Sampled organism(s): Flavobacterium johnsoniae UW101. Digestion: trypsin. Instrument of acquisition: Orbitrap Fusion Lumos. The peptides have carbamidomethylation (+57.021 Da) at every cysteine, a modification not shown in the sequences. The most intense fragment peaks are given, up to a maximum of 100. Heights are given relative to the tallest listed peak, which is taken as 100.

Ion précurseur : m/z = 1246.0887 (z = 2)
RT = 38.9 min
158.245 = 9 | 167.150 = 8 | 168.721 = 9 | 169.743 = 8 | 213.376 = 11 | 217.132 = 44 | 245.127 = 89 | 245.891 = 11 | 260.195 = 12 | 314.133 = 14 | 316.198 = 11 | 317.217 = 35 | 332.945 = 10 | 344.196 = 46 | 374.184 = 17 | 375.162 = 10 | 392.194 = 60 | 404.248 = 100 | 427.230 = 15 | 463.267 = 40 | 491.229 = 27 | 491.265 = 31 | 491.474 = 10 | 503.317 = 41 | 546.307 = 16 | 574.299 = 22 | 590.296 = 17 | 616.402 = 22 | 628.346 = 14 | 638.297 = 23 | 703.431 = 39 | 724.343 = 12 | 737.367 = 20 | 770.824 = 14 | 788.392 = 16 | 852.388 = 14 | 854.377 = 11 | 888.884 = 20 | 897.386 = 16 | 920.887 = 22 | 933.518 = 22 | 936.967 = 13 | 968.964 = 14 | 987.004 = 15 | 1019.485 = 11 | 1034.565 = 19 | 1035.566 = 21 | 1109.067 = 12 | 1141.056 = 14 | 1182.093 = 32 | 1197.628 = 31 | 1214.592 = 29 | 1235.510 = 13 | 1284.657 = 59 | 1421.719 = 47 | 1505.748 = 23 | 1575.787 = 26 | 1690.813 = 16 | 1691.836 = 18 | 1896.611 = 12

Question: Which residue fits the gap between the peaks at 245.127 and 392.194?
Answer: The residue matching the gap of 147.067 is phenylalanine (F), residue mass 147.068.

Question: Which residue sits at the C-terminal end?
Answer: K = lysine.

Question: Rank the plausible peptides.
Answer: FPFVM(+15.99)VDAM(+15.99)HSYTETSLVSGLK [secure, 99%]

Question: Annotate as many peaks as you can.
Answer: 260.195 y2, 317.217 y3, 404.248 y4, 503.317 y5, 616.402 y6, 703.431 y7, 933.518 y9, 1034.565 y10, 1197.628 y11, 1284.657 y12, 1421.719 y13, 245.127 b2, 392.194 b3, 491.265 b4, 638.297 b5, 737.367 b6, 852.388 b7, 1575.787 y15-CH4SO, 1690.813 y16-CH4SO, 374.184 b3-H2O, 574.299 b5-CH4SO, 788.392 b7-CH4SO, 770.824 b13-H2O^2, 217.132 a2, 463.267 a4, 344.196 int. PFV, 491.229 int. PFVM(+15.99), 590.296 int. PFVM(+15.99)V, 1035.566 y10+i